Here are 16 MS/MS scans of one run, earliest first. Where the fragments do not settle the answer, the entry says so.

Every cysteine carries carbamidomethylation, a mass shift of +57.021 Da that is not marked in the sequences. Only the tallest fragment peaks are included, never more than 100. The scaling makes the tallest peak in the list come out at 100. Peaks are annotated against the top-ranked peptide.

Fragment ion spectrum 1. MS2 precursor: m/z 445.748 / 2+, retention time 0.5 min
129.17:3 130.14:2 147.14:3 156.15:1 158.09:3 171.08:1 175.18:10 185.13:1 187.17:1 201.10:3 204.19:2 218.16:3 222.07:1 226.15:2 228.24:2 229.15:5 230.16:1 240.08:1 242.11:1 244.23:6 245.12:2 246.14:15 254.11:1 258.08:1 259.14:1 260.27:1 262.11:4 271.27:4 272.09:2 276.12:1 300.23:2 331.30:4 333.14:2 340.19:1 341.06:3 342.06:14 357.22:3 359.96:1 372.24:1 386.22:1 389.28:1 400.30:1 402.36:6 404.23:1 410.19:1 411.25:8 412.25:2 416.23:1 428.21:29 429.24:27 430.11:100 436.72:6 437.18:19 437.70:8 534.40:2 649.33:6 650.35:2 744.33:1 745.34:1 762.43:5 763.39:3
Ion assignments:
y1: 147.14
y2: 246.14
y7: 762.43
b2: 244.23
b4: 430.11
y1-H2O: 129.17
y2-NH3: 229.15
y3-NH3: 357.22
precursor-H2O^2: 436.72
y7 13C: 763.39
Rank 1: KDADSKVK (confidence 0.75); else KLDTANTK (confidence 0.10); else something unlisted (confidence 0.15)

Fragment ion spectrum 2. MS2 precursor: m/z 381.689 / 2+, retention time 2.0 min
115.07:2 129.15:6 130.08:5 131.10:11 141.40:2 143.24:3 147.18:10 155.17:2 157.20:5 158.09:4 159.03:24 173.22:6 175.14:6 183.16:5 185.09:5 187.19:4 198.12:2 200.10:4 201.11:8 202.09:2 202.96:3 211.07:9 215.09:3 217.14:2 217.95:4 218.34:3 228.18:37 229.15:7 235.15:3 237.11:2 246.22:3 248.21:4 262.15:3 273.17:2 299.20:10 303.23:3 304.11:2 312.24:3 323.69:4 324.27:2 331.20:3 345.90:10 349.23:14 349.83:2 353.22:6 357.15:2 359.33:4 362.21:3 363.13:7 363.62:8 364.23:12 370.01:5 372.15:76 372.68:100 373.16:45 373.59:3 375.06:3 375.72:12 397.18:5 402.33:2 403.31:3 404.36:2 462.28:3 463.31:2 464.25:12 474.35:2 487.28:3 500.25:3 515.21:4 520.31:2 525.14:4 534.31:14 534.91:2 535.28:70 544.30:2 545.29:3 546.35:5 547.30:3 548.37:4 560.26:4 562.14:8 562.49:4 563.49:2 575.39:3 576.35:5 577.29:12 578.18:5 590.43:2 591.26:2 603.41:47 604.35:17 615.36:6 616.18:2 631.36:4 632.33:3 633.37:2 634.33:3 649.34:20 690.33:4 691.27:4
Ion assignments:
y1: 175.14
y2: 262.15
y3: 349.23
y4: 464.25
y5: 535.28
y6: 649.34
b2: 228.18
b3: 299.20
y3-H2O: 331.20
y6-H2O: 631.36
b2-NH3: 211.07
b4-NH3: 397.18
precursor-H2O^2: 372.68
Rank 1: INADSSR (confidence 0.90)

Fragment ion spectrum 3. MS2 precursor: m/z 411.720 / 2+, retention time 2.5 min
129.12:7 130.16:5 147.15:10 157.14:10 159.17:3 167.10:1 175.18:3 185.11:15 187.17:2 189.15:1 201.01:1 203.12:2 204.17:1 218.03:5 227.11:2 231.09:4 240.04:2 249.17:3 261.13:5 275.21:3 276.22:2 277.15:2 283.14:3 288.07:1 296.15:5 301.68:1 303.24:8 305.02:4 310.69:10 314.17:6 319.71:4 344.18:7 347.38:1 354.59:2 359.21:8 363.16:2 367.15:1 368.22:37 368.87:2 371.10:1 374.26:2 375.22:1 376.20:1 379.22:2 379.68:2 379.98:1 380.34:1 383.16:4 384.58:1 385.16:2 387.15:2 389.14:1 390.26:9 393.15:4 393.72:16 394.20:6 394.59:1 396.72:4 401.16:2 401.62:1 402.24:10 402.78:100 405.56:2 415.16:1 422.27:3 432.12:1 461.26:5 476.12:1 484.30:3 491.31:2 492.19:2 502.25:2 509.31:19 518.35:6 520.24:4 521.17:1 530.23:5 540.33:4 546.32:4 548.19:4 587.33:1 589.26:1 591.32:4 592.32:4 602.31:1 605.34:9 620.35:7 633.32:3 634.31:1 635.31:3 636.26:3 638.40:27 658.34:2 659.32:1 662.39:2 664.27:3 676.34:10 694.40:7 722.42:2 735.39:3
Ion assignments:
y1: 147.15
y2: 275.21
y3: 422.27
y4: 509.31
y5: 638.40
y6: 735.39
y6^2: 368.22
b2: 185.11
b3: 314.17
b5: 548.19
b6: 676.34
y1-H2O: 129.12
y4-H2O: 491.31
y5-H2O: 620.35
y5-H2O^2: 310.69
b3-H2O: 296.15
b4-H2O: 383.16
b5-H2O: 530.23
a2: 157.14
precursor-H2O^2: 402.78
Rank 1: SPESFKK (confidence 0.95)

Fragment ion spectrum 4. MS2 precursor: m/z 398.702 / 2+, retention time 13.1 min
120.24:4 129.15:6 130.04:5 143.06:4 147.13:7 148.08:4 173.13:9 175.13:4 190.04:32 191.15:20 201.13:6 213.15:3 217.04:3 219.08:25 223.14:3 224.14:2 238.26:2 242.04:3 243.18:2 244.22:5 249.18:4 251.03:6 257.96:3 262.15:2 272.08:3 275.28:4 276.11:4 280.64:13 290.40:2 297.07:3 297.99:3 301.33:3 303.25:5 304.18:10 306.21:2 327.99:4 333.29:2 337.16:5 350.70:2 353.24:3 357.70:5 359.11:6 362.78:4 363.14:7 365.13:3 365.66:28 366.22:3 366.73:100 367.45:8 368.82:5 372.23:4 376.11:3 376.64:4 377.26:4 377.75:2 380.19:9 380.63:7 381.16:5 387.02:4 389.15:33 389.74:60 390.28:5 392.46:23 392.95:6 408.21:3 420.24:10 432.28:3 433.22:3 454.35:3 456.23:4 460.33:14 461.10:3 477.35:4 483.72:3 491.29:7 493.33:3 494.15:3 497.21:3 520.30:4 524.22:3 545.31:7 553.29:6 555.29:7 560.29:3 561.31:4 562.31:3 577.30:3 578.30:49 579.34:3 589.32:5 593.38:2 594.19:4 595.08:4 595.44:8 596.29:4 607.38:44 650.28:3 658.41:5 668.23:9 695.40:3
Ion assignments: none
Rank 1: no reliable match

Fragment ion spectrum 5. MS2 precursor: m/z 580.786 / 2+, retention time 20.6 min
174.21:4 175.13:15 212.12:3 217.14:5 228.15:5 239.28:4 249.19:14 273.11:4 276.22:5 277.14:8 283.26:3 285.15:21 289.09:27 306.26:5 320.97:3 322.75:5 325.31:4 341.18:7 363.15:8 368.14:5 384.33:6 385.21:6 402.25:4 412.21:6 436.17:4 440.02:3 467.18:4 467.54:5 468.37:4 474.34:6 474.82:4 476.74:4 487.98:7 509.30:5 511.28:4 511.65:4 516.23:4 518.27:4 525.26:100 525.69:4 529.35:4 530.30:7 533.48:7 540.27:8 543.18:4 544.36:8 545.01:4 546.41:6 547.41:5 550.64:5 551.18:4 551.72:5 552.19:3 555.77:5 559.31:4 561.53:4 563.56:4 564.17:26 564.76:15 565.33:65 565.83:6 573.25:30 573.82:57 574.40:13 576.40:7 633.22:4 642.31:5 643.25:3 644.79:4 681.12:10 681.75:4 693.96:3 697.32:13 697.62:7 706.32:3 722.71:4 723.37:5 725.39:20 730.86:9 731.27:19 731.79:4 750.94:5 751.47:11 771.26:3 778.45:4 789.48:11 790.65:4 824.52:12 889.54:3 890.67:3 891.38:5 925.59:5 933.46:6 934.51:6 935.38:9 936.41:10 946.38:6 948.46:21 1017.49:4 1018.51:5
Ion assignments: none
Rank 1: no reliable match

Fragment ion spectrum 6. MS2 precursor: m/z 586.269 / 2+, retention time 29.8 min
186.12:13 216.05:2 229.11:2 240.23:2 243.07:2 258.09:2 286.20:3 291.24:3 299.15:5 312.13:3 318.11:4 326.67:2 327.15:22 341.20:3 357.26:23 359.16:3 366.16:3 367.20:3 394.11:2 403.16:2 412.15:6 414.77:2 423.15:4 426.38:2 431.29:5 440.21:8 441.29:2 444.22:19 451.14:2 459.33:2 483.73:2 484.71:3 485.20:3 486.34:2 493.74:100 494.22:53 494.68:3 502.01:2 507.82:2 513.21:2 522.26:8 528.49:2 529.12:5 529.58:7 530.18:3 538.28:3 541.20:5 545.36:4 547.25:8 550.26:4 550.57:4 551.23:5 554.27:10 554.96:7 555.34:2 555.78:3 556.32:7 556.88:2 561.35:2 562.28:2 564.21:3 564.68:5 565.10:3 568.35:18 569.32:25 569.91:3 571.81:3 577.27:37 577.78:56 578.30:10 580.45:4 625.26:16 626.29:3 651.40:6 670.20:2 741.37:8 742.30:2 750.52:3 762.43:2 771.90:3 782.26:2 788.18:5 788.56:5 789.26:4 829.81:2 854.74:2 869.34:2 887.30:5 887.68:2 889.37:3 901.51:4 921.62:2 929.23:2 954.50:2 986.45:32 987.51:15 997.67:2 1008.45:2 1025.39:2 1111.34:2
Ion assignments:
y3: 291.24
y5: 568.35
y6: 625.26
y8: 889.37
y9: 986.45
y9^2: 493.74
b2: 186.12
b5: 547.25
b10: 1025.39
y5-H2O: 550.26
b4-H2O: 366.16
b4-NH3: 367.20
b10-NH3: 1008.45
precursor-H2O^2: 577.27
y6 13C: 626.29
y9 13C: 987.51
Rank 1: ANPTYGNYGSK (confidence 0.98)

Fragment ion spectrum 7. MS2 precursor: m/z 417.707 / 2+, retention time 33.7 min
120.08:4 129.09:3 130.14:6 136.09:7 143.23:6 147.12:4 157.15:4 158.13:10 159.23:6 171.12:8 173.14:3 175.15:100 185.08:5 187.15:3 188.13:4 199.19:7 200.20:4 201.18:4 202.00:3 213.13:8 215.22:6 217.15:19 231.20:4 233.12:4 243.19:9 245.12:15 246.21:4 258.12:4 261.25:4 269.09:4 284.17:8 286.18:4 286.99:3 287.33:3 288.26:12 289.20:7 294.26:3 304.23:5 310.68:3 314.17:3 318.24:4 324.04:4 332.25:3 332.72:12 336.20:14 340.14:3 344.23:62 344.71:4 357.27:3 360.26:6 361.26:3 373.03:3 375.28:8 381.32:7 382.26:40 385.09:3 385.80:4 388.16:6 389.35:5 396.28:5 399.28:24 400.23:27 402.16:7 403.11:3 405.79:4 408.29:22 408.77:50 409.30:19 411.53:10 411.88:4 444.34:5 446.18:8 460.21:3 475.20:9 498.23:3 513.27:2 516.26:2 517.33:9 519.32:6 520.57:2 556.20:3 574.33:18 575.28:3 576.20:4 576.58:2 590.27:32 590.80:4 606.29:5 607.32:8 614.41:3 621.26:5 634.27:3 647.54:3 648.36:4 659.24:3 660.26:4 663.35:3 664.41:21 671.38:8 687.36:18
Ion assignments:
y1: 175.15
y2: 289.20
y3: 388.16
y4: 475.20
y5: 590.27
y6: 687.36
y6^2: 344.23
b2: 245.12
b6: 660.26
y1-H2O: 157.15
y1-NH3: 158.13
a2: 217.15
precursor-H2O^2: 408.77
Rank 1: FPDSVNR (confidence 0.85); else something unlisted (confidence 0.15)

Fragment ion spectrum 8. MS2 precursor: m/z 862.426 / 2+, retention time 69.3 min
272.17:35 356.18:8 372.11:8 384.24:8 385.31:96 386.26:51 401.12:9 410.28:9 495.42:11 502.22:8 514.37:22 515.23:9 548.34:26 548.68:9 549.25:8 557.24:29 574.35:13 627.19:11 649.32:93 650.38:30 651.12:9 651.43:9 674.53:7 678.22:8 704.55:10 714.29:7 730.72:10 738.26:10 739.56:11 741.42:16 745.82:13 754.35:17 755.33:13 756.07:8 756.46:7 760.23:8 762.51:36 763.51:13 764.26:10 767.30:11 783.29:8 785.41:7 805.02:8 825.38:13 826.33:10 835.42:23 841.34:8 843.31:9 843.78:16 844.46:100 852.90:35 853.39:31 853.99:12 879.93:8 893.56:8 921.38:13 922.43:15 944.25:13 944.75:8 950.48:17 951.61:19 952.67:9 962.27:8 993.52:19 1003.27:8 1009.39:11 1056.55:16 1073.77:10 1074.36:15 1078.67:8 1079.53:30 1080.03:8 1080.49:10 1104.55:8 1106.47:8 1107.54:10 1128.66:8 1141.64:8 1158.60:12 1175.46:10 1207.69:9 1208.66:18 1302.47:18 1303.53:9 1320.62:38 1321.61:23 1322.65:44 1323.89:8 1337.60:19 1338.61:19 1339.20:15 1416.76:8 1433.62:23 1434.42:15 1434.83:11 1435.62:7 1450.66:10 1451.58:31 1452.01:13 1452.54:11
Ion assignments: none
Rank 1: none found

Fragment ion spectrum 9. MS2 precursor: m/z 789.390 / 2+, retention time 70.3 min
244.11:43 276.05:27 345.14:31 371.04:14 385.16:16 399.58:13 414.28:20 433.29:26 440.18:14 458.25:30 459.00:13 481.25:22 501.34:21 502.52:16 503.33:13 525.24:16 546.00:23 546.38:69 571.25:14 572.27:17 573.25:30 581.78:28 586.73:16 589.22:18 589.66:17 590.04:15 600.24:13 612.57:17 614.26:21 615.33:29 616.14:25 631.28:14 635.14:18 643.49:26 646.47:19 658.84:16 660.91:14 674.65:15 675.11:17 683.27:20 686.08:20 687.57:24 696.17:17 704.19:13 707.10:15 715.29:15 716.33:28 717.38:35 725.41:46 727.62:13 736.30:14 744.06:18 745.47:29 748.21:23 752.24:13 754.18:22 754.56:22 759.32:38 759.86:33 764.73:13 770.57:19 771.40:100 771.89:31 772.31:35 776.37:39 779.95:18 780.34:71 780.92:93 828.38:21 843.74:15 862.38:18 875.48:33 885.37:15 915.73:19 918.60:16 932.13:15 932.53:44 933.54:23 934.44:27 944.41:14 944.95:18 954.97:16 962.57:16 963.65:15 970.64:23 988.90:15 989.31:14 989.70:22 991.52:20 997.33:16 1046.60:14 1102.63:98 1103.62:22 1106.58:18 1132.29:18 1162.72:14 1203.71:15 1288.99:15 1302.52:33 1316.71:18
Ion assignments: none
Rank 1: unidentified

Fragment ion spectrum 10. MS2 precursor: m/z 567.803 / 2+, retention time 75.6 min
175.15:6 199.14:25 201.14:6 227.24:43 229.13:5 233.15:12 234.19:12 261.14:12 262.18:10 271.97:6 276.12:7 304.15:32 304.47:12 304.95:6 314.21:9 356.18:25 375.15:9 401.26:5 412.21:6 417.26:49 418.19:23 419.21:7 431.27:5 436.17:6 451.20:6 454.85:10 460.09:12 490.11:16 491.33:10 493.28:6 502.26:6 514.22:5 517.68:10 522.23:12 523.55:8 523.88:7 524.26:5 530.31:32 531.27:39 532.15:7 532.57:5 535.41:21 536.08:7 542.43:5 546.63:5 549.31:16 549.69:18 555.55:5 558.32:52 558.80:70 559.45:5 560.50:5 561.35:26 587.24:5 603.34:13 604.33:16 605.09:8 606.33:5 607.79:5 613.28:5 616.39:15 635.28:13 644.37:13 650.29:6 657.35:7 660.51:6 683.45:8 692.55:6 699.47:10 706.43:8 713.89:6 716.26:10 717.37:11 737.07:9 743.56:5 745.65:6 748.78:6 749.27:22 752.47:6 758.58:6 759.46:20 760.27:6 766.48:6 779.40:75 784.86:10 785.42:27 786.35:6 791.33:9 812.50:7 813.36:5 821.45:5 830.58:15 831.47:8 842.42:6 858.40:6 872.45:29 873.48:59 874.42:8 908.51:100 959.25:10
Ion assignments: none
Rank 1: not identified

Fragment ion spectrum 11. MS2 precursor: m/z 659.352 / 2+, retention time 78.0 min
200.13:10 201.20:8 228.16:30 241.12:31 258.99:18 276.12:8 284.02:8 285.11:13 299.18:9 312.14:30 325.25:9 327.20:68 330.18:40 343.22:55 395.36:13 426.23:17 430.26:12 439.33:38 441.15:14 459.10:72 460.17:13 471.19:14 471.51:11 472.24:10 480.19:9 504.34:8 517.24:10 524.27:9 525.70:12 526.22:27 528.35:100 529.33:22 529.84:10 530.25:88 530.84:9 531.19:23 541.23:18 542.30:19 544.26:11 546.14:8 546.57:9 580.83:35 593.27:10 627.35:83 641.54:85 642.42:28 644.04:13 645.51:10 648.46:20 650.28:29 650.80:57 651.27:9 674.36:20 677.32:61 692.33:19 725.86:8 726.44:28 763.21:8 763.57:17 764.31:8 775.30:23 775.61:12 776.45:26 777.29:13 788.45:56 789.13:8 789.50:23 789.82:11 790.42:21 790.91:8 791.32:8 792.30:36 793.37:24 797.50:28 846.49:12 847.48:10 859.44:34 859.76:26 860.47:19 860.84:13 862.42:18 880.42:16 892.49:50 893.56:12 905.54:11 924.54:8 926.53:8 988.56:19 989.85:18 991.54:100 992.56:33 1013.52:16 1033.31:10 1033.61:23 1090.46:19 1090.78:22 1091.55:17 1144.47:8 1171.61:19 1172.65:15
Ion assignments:
y3: 439.33
y6: 763.57
y7: 892.49
y8: 991.54
y9: 1090.46
y9^2: 546.14
b2: 228.16
b3: 327.20
b4: 426.23
b10: 1171.61
a2: 200.13
a3: 299.18
precursor-H2O^2: 650.80
y7 13C: 893.56
y8 13C: 992.56
b10 13C: 1172.65
Rank 1: NLVVEPLNEYK (confidence 0.70); else something unlisted (confidence 0.30)

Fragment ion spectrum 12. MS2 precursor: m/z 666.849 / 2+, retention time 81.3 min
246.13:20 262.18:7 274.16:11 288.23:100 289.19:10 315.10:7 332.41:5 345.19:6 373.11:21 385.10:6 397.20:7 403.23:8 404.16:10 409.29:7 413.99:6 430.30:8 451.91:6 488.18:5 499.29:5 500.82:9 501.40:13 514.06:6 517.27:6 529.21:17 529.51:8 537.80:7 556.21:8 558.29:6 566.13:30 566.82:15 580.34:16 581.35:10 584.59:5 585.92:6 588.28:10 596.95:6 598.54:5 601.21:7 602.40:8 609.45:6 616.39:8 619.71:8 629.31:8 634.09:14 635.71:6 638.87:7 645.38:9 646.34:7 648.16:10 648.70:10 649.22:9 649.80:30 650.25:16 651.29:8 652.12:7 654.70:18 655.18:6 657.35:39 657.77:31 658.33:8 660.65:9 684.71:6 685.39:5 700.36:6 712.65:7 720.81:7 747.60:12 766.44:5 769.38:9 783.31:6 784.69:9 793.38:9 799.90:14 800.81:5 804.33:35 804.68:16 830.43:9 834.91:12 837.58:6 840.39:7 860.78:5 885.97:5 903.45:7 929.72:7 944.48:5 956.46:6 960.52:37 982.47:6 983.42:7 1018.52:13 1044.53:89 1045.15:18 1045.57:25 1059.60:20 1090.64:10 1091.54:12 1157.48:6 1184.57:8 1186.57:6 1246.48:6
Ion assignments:
y5: 650.25
y7: 804.33
y8: 903.45
y9: 960.52
y10: 1059.60
b2: 274.16
b3: 373.11
b4: 430.30
b5: 529.21
b11: 1186.57
y3-H2O: 404.16
a2: 246.13
a3: 345.19
a6: 558.29
precursor-H2O^2: 657.35
y5 13C: 651.29
Rank 1: CLVGVGPVEQFK (confidence 0.80); else something unlisted (confidence 0.20)

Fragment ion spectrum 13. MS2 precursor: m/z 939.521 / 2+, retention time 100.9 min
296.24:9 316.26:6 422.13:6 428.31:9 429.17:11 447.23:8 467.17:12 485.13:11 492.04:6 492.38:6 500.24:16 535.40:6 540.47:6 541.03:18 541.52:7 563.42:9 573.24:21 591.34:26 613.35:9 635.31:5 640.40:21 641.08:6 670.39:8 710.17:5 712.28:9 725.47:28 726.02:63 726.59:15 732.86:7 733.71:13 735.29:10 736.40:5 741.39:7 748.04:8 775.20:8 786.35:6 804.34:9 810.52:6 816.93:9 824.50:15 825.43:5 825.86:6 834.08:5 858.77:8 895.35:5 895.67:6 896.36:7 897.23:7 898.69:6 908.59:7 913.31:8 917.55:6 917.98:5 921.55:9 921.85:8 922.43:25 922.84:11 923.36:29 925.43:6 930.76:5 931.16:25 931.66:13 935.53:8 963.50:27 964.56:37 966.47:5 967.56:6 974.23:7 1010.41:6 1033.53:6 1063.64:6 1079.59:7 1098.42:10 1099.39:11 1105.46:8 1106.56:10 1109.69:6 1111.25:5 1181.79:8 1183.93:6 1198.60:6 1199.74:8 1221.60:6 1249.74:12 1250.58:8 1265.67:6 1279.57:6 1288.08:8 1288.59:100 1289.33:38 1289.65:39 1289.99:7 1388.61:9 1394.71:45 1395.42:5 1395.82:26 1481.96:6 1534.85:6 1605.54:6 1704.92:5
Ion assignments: none
Rank 1: unassigned

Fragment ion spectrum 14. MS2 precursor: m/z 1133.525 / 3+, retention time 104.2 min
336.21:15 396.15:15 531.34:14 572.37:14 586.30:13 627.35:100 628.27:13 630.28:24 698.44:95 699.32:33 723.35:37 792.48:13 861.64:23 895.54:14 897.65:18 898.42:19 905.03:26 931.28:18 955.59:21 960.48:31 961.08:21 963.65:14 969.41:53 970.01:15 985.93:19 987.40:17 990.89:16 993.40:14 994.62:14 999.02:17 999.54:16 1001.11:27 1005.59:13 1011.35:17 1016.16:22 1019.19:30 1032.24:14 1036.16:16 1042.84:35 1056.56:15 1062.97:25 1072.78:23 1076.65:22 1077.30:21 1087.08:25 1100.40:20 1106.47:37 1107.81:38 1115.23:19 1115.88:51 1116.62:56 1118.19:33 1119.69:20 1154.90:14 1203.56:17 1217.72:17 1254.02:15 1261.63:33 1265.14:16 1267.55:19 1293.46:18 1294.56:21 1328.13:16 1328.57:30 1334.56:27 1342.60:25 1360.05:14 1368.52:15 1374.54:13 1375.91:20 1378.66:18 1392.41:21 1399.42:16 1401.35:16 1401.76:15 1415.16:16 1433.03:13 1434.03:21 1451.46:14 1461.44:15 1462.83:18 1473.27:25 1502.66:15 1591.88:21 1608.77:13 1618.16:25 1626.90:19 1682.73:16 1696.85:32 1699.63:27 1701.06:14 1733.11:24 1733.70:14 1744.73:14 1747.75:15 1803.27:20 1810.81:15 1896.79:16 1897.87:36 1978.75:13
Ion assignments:
y6: 627.35
y7: 698.44
y8: 861.64
y9: 960.48
y13^2: 723.35
y14: 1502.66
y18^2: 969.41
y20^2: 1056.56
y26^2: 1392.41
b14: 1374.54
b16: 1608.77
b19: 1896.79
b22^2: 1106.47
y6 13C: 628.27
y7 13C: 699.32
Rank 1: AITVGSSEIDDQASSFSNSGPCLDVYAPGGQIR (confidence 0.90)

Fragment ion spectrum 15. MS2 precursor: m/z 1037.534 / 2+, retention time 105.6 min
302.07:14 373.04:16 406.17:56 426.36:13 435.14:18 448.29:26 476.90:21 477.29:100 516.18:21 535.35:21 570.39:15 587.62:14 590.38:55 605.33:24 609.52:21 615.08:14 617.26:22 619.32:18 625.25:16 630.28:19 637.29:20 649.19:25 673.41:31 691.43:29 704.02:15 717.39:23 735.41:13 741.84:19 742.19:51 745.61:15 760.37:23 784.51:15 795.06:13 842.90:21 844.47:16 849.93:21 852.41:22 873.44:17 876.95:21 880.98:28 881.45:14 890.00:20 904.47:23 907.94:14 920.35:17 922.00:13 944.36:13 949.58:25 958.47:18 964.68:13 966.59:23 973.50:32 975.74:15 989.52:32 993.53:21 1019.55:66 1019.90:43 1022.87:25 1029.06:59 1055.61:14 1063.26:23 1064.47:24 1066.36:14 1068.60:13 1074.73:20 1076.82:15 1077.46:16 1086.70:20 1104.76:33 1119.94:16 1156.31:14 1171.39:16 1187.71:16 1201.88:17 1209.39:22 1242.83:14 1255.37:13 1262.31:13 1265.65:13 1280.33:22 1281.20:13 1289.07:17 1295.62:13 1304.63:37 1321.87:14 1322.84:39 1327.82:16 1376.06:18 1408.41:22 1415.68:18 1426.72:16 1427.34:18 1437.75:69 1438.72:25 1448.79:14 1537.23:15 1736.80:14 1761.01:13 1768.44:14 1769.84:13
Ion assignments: none
Rank 1: no confident match

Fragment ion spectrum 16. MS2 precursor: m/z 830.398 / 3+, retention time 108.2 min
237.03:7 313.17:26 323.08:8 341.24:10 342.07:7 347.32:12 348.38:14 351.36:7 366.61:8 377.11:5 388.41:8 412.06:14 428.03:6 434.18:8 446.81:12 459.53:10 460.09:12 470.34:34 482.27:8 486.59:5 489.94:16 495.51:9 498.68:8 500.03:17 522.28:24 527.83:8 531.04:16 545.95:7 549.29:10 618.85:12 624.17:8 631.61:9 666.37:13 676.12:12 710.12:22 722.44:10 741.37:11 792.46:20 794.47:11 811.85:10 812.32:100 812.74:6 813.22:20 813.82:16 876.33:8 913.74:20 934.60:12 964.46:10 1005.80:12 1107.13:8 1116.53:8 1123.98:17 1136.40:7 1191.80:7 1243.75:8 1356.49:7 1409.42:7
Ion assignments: none
Rank 1: none found

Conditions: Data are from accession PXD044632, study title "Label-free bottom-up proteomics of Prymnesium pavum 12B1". The sample under study is from Prymnesium parvum. Sample details: strain: 12B1; material: lyophilized cell pellet; extract: tryptic peptides (urea/SDS lysate). The proteins were cleaved with trypsin. Spectra were recorded on Orbitrap Fusion using CID fragmentation. Fragment masses are of low resolution, good to about 0.5 m/z.